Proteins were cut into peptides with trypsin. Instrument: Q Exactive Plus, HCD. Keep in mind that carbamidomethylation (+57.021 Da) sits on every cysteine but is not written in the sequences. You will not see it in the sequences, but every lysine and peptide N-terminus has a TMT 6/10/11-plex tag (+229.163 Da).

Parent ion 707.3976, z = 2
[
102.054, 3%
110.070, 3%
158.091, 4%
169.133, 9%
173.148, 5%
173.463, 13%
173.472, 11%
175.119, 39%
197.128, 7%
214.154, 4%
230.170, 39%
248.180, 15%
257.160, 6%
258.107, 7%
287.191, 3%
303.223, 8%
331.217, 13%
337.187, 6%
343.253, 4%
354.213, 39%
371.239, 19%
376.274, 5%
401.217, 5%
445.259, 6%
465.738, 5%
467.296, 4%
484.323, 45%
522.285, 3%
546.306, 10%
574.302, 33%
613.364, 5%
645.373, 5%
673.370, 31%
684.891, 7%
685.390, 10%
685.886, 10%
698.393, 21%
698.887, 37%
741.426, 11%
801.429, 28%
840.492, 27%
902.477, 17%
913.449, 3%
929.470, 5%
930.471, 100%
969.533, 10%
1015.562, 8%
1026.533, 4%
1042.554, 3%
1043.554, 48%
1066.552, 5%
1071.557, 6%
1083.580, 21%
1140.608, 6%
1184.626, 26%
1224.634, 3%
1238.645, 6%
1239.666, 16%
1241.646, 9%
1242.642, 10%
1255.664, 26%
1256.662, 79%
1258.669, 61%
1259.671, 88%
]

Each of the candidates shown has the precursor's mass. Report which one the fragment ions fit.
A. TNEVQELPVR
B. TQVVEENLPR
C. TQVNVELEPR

A

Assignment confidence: confident
Explained peaks: {"b6+": 930.47, "b7+": 1043.55, "y4+": 484.32, "whole tag": 230.17, "y1+": 175.12, "y3-NH3+": 354.21, "precursor-NH3++": 698.89, "b3+": 574.30, "b4+": 673.37, "b5+": 801.43, "y7+": 840.49, "y9+": 1083.58, "precursor-H2O++": 698.39, "y3+": 371.24, "a6+": 902.48, "b9+": 1239.67, "b1+": 331.22, "y6+": 741.43, "y8+": 969.53, "a3+": 546.31, "int. PV-CO": 169.13, "a7+": 1015.56, "a1+": 303.22, "int. PV": 197.13, "int. QE": 258.11, "y2-NH3+": 257.16, "b2+": 445.26, "b8+": 1140.61, "y5+": 613.36, "a4+": 645.37, "y9-NH3+": 1066.55, "y4-NH3+": 467.30, "b7-NH3+": 1026.53, "y1-NH3+": 158.09, "immonium E": 102.05, "b6-NH3+": 913.45}